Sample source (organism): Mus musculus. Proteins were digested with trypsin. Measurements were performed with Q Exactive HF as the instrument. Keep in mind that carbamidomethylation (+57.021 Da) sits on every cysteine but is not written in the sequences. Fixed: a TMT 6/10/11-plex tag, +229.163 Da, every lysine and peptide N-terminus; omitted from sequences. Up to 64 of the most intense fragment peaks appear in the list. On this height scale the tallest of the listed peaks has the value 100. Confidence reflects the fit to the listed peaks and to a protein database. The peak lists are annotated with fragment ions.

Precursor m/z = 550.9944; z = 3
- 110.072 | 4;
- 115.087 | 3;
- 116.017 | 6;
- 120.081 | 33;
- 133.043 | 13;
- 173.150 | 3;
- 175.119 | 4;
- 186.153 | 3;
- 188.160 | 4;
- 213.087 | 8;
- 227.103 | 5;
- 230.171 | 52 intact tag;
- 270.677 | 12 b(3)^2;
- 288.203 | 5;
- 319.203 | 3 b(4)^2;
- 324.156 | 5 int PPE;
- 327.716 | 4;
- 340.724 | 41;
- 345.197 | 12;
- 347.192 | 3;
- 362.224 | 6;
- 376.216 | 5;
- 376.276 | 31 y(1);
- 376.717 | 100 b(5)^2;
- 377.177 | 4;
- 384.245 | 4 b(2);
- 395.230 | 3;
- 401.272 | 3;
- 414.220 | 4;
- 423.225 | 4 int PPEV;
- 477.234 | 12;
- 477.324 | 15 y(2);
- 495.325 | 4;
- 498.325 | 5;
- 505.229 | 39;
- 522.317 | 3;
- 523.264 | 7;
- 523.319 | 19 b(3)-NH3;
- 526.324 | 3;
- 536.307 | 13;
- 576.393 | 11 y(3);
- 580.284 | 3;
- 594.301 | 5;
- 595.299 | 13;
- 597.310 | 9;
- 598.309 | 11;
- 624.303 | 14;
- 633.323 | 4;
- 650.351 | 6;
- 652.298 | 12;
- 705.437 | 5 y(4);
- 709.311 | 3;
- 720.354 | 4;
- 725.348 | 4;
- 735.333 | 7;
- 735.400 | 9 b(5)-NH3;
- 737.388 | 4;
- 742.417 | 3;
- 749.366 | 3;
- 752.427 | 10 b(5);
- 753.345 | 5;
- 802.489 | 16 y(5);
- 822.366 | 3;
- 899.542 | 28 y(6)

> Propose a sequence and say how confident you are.
PGRPDPPEVTK
Match confidence: 99%
Runners-up: -